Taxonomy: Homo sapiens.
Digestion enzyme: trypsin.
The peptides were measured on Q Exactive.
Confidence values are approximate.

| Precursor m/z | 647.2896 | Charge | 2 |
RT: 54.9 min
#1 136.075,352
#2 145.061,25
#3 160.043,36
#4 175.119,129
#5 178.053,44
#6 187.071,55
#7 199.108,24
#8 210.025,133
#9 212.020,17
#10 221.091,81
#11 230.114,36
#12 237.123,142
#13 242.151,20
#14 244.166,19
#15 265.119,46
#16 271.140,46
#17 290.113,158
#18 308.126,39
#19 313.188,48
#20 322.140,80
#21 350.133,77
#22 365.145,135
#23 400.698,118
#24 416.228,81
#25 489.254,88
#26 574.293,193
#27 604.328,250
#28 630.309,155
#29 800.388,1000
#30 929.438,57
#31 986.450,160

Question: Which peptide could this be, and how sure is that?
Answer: (+43.01)-TYGEPESAGPSR [good, 90%]

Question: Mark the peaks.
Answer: y1 (175.119), y4 (416.228), y6 (574.293), y8 (800.388), y8(2+) (400.698), y9 (929.438), y10 (986.450), b1 (145.061), b2 (308.126), b3 (365.145), b2-H2O (290.113), GE internal (187.071), YG internal (221.091), YGE internal (350.133), imm(Y) (136.075)

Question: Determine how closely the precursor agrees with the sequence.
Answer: The mass error is +1.0 ppm, as the calculated m/z is 647.2889.

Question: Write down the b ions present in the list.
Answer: b1, b2 and b3.

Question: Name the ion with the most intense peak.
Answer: m/z 800.388 is identified as y8, representing the last 8 residues (PESAGPSR), charge 1+.